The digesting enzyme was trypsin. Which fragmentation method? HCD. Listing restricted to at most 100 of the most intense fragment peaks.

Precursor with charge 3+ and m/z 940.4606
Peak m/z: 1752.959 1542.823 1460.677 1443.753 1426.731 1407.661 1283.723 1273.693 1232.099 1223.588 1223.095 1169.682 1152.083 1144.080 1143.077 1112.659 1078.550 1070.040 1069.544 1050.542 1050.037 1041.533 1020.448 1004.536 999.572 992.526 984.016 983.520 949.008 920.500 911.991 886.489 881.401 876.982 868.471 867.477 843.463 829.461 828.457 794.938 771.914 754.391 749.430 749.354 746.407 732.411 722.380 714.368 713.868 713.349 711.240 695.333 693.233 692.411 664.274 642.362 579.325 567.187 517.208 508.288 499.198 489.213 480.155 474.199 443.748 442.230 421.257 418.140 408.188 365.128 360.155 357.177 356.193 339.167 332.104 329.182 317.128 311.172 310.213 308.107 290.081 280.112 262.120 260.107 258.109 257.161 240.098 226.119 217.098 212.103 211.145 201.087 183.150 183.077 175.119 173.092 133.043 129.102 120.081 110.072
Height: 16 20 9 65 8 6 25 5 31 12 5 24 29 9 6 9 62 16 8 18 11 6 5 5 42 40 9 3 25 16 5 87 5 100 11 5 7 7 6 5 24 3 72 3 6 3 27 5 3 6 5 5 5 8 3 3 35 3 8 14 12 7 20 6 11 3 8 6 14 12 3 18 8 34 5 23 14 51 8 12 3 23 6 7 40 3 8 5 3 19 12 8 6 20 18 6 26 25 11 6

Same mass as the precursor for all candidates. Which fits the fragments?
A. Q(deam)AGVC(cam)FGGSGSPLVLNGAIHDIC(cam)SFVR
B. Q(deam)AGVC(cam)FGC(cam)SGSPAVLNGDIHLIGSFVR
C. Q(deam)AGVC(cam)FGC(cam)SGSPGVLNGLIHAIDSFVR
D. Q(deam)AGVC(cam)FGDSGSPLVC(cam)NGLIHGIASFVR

Q(deam)AGVC(cam)FGDSGSPLVC(cam)NGLIHGIASFVR, option D. Matched b and y ion counts: 12 for A, 12 for B, 12 for C and 32 for D.

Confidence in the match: 0.99
Annotated peaks:
110.072	immonium H
120.081	immonium F
133.043	immonium C(cam)
173.092	a2
175.119	y1
183.077	b2-H2O
183.150	internal-PL-CO
201.087	b2
211.145	internal-PL
240.098	b3-H2O
257.161	y2-NH3
258.109	b3
260.107	internal-VC(cam)
280.112	internal-C(cam)F-CO
308.107	internal-C(cam)F
310.213	internal-PLV
317.128	internal-GVC(cam)
329.182	a4
332.104	internal-C(cam)NG
339.167	b4-H2O
357.177	b4
365.128	internal-C(cam)FG
421.257	y3
443.748	y8++
480.155	internal-C(cam)FGD
489.213	a5
499.198	b5-H2O
508.288	y4
517.208	b5
579.325	y5
642.362	y12++
664.274	b6
692.411	y6
713.868	y13-NH3++
722.380	y13++
732.411	y7-NH3
749.430	y7
771.914	y14++
828.457	y15++
868.471	y8-H2O
876.982	y16++
886.489	y8
911.991	y17-NH3++
920.500	y17++
949.008	y18++
983.520	y19-H2O++
984.016	y19-NH3++
992.526	y19++
999.572	y9
1041.533	y20-NH3++
1050.037	y20++
1050.542	y20++ M+1
1069.544	y21-H2O++
1070.040	y21-NH3++
1078.550	y21++
1112.659	y10
1143.077	y22-H2O++
1152.083	y22++
1169.682	y11
1223.095	y23-H2O++
1223.588	y23-NH3++
1232.099	y23++
1283.723	y12
1426.731	y13-NH3
1443.753	y13
1542.823	y14
1752.959	y16